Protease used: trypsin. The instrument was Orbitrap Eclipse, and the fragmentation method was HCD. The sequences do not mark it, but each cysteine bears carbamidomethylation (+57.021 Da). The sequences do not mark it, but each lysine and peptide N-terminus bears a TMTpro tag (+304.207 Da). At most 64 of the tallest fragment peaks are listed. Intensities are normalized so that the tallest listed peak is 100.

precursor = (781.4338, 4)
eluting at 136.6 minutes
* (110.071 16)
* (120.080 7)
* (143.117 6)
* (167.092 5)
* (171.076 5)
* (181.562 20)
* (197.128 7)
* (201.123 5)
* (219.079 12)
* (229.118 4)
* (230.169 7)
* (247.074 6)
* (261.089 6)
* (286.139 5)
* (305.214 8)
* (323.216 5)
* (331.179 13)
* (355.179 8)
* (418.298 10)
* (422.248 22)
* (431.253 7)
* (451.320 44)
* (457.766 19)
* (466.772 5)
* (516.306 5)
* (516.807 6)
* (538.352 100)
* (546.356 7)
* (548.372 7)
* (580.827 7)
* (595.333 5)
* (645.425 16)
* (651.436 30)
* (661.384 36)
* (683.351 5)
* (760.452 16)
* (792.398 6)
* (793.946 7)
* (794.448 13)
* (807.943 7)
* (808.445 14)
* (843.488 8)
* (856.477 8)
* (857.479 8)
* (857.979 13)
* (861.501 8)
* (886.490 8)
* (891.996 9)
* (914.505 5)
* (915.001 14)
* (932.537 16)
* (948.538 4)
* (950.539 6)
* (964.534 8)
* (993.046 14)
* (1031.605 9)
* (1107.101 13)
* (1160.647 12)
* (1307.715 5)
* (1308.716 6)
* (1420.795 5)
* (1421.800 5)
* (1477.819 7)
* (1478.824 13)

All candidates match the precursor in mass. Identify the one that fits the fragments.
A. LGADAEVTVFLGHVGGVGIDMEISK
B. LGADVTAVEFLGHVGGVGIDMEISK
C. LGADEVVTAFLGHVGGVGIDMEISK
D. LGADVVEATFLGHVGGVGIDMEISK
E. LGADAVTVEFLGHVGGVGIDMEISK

(B)

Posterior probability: 99%
Peak labels:
mz,ion
110.071,Imm-H
120.080,Imm-F
201.123,int VT
219.079,int DM-CO
229.118,int VE
247.074,int DM
261.089,int ME
286.139,int ADV
305.214,tag ion
418.298,b1
451.320,y1
538.352,y2
546.356,b3
651.436,y3
661.384,b4
760.452,b5
807.943,b13²⁺
843.488,b6-H2O
857.479,b14²⁺
857.979,b14²⁺ M+1
861.501,b6
914.505,b16²⁺
932.537,b7
1031.605,b8
1160.647,b9
1307.715,b10
1308.716,b10 M+1
1420.795,b11
1421.800,b11 M+1
1477.819,b12
1478.824,b12 M+1